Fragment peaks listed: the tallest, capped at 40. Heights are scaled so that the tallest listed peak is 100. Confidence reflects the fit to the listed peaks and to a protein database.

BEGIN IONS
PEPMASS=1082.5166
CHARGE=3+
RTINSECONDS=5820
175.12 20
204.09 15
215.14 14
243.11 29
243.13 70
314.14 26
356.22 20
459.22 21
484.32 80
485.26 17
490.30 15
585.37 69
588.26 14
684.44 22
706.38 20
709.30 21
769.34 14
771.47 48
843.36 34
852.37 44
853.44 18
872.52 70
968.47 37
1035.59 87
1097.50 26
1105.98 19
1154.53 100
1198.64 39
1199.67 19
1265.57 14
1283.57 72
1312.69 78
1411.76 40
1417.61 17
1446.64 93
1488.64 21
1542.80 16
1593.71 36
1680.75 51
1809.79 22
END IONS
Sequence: NQAFIEM(+15.99)HTEEAANTMVNYYTSVTPVLR
Conf.: 99%
Chemical formula: C141H217N37O47S2
Calculated mass: 3244.5169 Da
Error: +3.4 ppm
Explained intensity: 54%
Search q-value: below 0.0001
Species: Bos taurus
What each peak is: 175.12: y(1), 243.11: b(2), 314.14: b(3), 484.32: y(4), 585.37: y(5), 684.44: y(6), 706.38: y(12)^2, 709.30: b(12)^2, 771.47: y(7), 843.36: b(15)-H2O^2, 852.37: b(15)^2, 872.52: y(8), 1035.59: y(9), 1105.98: b(19)^2, 1198.64: y(10), 1312.69: y(11), 1411.76: y(12), 1417.61: b(12), 1488.64: b(13), 1542.80: y(13)
Probable co-eluting peptide: IEIESFYEGEDFSETLTR, charge 2, m/z 1083.00; its peaks: 243.13: b(2), 356.22: b(3), 485.26: b(4), 490.30: y(4), 853.44: y(7), 968.47: y(8), 1154.53: y(10), 1283.57: y(11), 1446.64: y(12), 1593.71: y(13), 1680.75: y(14), 1809.79: y(15)

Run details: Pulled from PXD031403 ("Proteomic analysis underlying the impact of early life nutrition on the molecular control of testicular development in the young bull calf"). Sample species: Bos taurus. The sample: material: testes parenchyma. The peptides result from digestion with trypsin. MS2 spectra: HCD, acquired on Q Exactive.